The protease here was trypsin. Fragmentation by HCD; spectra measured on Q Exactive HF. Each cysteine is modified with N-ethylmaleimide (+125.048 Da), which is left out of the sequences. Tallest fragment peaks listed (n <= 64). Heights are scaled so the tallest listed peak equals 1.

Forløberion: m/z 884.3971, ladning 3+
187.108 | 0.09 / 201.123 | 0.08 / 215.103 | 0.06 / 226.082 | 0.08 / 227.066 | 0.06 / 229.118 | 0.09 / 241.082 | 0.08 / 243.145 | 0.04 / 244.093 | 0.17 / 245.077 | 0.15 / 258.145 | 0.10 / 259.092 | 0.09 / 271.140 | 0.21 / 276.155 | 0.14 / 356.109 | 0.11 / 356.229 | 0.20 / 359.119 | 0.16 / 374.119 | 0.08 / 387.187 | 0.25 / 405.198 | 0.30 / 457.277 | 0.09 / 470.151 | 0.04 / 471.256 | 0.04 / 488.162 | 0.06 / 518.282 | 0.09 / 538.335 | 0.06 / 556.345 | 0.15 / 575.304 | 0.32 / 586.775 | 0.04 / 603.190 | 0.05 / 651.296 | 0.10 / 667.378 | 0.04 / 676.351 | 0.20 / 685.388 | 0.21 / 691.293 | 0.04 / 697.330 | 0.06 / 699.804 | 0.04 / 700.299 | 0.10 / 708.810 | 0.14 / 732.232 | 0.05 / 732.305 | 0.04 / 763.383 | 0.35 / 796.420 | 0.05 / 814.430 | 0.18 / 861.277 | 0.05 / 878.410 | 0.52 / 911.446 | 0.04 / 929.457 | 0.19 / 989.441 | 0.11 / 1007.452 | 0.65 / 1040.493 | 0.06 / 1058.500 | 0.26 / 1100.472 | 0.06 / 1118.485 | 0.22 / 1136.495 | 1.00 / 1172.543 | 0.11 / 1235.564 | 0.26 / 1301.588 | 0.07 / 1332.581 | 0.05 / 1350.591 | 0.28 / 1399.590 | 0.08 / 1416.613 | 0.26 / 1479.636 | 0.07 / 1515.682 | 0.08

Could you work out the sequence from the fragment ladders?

Neutral precursor mass: 2650.169 Da, from m/z 884.3971 at charge 3+.

y series, C-terminal residue first, counted from water plus a proton (19.018):
y2 276.155: +257.137 = a gap that may be E + K, or R + T (this step gives no order)
y3 405.198: +129.043 = E
y4 518.282: +113.084 = L/I
y5 575.304: +57.022 = G
y6 676.351: +101.047 = T
y7 763.383: +87.032 = S
y8 878.410: +115.027 = D
y9 1007.452: +129.042 = E
y10 1136.495: +129.043 = E
y11 1235.564: +99.069 = V
y12 1350.591: +115.027 = D
y13 1479.636: +129.045 = E
Subtracting the last y ion from MH+: 1171.54 = unidentified residues

Stepping through the b ions from the N-terminus, beginning from a proton (1.007):
b ion 356.229: +355.222 = unidentified residues
b ion 457.277: +101.048 = T
b ion 556.345: +99.068 = V
b ion 685.388: +129.043 = E
b ion 814.430: +129.042 = E
b ion 929.457: +115.027 = D
b ion 1058.500: +129.043 = E
b ion 1172.543: +114.043 = N
b ion 1301.588: +129.045 = E
b ion 1416.613: +115.025 = D
b ion 1515.682: +99.069 = V

Combined: [355.222]TVEEDENEDVEEDSTGLE[257.137]. These steps give only the mass of each gap. Leu and Ile weigh the same, so both are written L.

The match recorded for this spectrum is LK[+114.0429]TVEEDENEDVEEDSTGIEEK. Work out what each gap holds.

LK[+114.0429] accounts for the 355.222 gap (calc. 355.222).
EK accounts for the 257.137 gap (calc. 257.138).
Peptide mass: 2650.162 Da (calculated).

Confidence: 99%
Peak labels:
| m/z | ion |
|---|---|
| 276.155 | y2 |
| 405.198 | y3 |
| 518.282 | y4 |
| 575.304 | y5 |
| 676.351 | y6 |
| 763.383 | y7 |
| 878.410 | y8 |
| 1007.452 | y9 |
| 1136.495 | y10 |
| 1235.564 | y11 |
| 1350.591 | y12 |
| 1479.636 | y13 |
| 732.305 | y19+++ |
| 356.229 | b2 |
| 457.277 | b3 |
| 556.345 | b4 |
| 685.388 | b5 |
| 814.430 | b6 |
| 929.457 | b7 |
| 1058.500 | b8 |
| 1172.543 | b9 |
| 586.775 | b9++ |
| 1301.588 | b10 |
| 651.296 | b10++ |
| 1416.613 | b11 |
| 708.810 | b11++ |
| 1515.682 | b12 |
| 258.145 | y2-H2O |
| 387.187 | y3-H2O |
| 989.441 | y9-H2O |
| 1118.485 | y10-H2O |
| 1332.581 | y12-H2O |
| 538.335 | b4-H2O |
| 667.378 | b5-H2O |
| 796.420 | b6-H2O |
| 911.446 | b7-H2O |
| 1040.493 | b8-H2O |
| 1399.590 | b11-NH3 |
| 699.804 | b11-H2O++ |
| 700.299 | b11-NH3++ |
| 187.108 | int(DV-CO) |
| 201.123 | int(TV) |
| 215.103 | int(DV) |
| 226.082 | int(EN-H2O) |
| 227.066 | int(ED-H2O) |
| 229.118 | int(VE) |
| 241.082 | int(EE-H2O) |
| 244.093 | int(EN) |
| 245.077 | int(ED) |
| 259.092 | int(EE) |
| 356.109 | int(EED-H2O) |
| 359.119 | int(DEN) |
| 374.119 | int(EED) |
| 488.162 | int(EDEN) |